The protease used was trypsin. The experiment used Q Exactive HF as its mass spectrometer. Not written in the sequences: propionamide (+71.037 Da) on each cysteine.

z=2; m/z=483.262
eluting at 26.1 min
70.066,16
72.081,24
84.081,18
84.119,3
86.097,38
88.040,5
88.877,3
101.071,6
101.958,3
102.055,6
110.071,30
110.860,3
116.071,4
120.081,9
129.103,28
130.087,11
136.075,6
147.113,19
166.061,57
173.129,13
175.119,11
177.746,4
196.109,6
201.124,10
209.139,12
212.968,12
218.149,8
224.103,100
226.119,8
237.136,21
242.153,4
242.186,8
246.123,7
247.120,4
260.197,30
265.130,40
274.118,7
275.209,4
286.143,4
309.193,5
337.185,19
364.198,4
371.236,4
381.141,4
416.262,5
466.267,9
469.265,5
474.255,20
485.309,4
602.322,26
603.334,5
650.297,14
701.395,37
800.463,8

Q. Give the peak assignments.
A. 72.081: imm V, 86.097: imm L/I, 101.071: imm Q, 102.055: imm E, 110.071: imm H, 166.061: b1, 175.119: y1, 237.136: a2, 247.120: b2-H2O, 265.130: b2, 364.198: b3, 416.262: y3, 474.255: p-H2O^2, 602.322: y5, 701.395: y6, 800.463: y7

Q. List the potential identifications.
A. [+27.9949]-HVVGEIQR (probable)

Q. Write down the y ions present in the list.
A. y1, y3, y5, y6 and y7.

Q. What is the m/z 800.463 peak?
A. The ion y7 gives the peak at m/z 800.463; it corresponds to the last 7 residues (VVGEIQR), charge 1+.

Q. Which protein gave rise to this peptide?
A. Galactokinase (GALK1, A6H768), residues 280 to 287.